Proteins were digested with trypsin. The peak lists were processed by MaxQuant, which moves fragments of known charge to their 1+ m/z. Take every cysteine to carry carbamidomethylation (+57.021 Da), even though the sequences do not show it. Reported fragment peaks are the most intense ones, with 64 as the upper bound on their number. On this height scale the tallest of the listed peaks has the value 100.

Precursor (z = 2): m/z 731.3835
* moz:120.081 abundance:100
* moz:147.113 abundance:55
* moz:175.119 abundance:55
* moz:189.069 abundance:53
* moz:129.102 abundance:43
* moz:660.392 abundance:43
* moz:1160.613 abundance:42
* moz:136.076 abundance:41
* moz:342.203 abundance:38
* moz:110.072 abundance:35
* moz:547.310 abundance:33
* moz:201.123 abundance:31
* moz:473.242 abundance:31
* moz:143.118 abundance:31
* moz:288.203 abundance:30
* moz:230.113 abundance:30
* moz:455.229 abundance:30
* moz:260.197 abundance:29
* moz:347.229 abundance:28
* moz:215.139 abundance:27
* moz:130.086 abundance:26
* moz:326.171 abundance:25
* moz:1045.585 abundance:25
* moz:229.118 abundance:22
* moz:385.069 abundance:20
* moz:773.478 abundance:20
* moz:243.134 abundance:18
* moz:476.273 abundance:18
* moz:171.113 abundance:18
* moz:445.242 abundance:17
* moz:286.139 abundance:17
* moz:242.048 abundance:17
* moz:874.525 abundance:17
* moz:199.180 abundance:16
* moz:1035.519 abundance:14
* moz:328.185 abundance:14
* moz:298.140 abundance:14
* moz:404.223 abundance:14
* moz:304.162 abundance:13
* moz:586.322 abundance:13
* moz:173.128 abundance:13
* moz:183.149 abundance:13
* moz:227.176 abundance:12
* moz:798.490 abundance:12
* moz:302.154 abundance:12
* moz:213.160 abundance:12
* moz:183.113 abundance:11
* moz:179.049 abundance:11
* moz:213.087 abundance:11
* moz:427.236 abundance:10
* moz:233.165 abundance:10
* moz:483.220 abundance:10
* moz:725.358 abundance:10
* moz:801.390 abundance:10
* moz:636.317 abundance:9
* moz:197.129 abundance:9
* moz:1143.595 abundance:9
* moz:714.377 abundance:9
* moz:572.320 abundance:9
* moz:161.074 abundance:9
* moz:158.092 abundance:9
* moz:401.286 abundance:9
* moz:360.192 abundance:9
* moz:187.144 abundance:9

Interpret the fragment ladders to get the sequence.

In neutral form, the 2+ precursor at m/z 731.3835 has a mass of 1460.752 Da.

Starting from water plus a proton (19.018), the y series reads from the C-terminus:
y1 147.113: +128.095 = K
y2 260.197: +113.084 = L/I
y3 347.229: +87.032 = S
y4 476.273: +129.044 = E
y5 547.310: +71.037 = A
y6 660.392: +113.082 = L/I
y7 773.478: +113.086 = L/I
y8 874.525: +101.047 = T
y10 1045.585: +171.060 = a gap that fits G + N (order open)
y11 1160.613: +115.028 = D
The last y ion falls 301.15 short of MH+, which corresponds to an unassigned stretch

b series | from N-terminus | start H+ (1.007):
b2 189.069: +188.062 = a gap that fits G + M, or S + T (order open)
b3 302.154: +113.085 = L/I

So far the sequence reads [188.062]LD[171.060]TLLAESLK, with masses in place of the unread parts. L is written for L/I.

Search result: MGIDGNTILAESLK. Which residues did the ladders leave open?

MG weighs 188.062, for the gap of 188.062.
GN weighs 171.064, for the gap of 171.060.
The peptide's calculated mass is 1460.754 Da.

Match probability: 0.99
Annotation:
129.10,y1-18
130.09,y1-17
147.11,y1
161.07,a2
189.07,b2
260.20,y2
286.14,GID internal
302.15,b3
347.23,y3
476.27,y4
547.31,y5
660.39,y6
773.48,y7
874.53,y8
1045.59,y10
1143.60,y11-17
1160.61,y11